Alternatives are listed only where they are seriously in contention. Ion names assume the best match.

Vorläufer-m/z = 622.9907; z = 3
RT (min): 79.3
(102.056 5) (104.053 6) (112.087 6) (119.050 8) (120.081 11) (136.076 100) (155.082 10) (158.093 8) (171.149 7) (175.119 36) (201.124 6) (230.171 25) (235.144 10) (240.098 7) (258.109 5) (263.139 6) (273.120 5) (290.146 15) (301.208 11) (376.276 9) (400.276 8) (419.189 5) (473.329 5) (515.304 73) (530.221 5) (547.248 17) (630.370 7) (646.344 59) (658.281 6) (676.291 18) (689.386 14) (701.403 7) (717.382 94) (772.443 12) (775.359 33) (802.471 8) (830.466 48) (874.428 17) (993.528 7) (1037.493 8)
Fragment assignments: 175.119 (y1 +R), 290.146 (y2 +D), 419.189 (y3 +E), 547.248 (y4 +Q), 676.291 (y5 +E), 775.359 (y6 +V), 874.428 (y7 +V), 1037.493 (y8 +Y), 301.208 (b1 +[TMT6plex]-A), 400.276 (b2 +V), 515.304 (b3 +D), 646.344 (b4 +M), 717.382 (b5 +A), 830.466 (b6 +L), 993.528 (b7 +Y), 158.093 (y1-17), 273.120 (y2-17), 530.221 (y4-17), 658.281 (y5-18), 689.386 (a5), 802.471 (a6), 235.144 (int(YV-28)), 240.098 (int(EQ-18)), 258.109 (int(EQ)), 263.139 (int(YV)), 102.056 (imm E), 104.053 (imm M), 112.087 (imm R-17), 136.076 (imm Y), 230.171 (whole tag)
Peptide matches:
1) [TMT6plex]-AVDMALYVVEQEDR (near certain)
Modifications: a TMT 6/10/11-plex tag on the N-terminus; Elemental formula: C78[13C]4H132N19[15N]O27S; Matched intensity: 89%; Organism: Mus musculus; Order taken from the database: none

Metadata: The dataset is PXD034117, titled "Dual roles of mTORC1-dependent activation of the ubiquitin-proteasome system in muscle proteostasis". Organism: Mus musculus. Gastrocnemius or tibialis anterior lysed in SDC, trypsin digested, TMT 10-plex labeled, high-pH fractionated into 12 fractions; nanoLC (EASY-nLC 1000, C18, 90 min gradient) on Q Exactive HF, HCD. Experimental condition: material: skeletal muscle. The proteins had been digested by trypsin. Spectrometer: Q Exactive HF.